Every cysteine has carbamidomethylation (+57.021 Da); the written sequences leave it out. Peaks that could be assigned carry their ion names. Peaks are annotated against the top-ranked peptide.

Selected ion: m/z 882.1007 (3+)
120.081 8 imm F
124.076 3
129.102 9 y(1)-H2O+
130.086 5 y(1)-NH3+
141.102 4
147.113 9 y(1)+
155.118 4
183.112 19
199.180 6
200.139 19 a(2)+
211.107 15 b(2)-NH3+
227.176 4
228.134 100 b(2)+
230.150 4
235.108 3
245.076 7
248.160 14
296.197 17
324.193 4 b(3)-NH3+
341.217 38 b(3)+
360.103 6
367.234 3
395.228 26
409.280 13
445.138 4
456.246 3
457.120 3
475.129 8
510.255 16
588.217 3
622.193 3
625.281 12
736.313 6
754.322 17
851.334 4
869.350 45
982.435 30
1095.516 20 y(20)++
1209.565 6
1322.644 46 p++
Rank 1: LNINTDIAKGTKFDSYEGSNTNNK, 60%

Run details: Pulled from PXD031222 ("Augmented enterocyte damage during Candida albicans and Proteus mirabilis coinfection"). Organisms in this study: Candida albicans and Proteus mirabilis HI4320. Protease: trypsin. The peptides were measured on Q Exactive HF.